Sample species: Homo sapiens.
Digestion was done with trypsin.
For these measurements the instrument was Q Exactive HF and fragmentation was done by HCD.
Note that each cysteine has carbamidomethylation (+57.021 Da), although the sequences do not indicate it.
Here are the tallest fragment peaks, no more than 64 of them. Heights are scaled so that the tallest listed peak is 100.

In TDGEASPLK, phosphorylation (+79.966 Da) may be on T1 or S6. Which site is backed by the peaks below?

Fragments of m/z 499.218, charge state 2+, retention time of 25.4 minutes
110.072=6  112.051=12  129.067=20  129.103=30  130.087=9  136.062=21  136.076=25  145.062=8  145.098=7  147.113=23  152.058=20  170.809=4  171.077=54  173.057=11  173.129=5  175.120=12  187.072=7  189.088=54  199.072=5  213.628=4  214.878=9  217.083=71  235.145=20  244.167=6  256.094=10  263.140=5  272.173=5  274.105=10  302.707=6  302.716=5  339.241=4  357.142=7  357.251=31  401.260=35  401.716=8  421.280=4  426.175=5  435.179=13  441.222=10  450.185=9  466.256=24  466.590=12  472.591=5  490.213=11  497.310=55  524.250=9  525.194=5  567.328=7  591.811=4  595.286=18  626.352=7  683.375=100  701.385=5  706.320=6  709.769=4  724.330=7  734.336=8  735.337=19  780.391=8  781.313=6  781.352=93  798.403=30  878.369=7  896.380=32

S6 fits b_2 at 217.083, y_7 at 781.352 and y_8 at 896.380; the alternative, T1, fails to. The modified residue is S6: TDGEAS(+79.97)PLK.

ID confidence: very high, 99%
Peak labels: y_7-98 (683.375), y_7 (781.352), b_2 (217.083), y_5-98 (497.310), a_2 (189.088), y_8 (896.380), y_3 (357.251), y_8-98 (798.403), y_1-18 (129.103), y_1 (147.113), y_5 (595.286), prec-18^2 (490.213), internal-DG (173.057), b_3-18 (256.094), b_3 (274.105), y_4 (524.250), y_1-17 (130.087), internal-DG-28 (145.062), y_6 (724.330), y_8-18 (878.369), y_6-98 (626.352), internal-GE (187.072), y_6-18 (706.320), b_2-18 (199.072), y_3-18 (339.241)